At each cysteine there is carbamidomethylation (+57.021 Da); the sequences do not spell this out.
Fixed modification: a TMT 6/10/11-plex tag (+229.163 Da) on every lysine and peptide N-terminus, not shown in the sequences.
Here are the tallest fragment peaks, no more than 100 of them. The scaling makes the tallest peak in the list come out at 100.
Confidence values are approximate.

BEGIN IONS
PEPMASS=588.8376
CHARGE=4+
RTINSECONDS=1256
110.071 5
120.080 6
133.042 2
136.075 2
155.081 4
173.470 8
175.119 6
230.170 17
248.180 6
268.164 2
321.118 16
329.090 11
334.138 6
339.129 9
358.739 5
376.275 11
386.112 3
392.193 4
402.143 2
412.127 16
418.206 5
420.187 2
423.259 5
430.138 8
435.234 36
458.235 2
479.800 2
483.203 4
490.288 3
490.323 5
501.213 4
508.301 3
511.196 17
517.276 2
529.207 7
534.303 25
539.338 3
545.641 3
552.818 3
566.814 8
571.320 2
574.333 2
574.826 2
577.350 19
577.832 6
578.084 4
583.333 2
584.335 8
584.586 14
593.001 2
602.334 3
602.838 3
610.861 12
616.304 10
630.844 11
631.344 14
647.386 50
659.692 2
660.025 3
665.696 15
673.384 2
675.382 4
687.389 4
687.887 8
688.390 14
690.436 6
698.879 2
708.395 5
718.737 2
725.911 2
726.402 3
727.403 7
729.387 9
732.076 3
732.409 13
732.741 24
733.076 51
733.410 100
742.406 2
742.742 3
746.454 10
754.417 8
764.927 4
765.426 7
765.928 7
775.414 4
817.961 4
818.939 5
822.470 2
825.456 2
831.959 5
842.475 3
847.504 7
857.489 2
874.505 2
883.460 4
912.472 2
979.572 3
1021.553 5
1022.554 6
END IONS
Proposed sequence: not identified

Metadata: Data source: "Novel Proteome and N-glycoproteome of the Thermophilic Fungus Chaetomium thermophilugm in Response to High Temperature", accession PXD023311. The sample was taken from Thermochaetoides thermophila. Cleaved with trypsin. The mass spectrometer used was Q Exactive Plus, with HCD as the fragmentation method.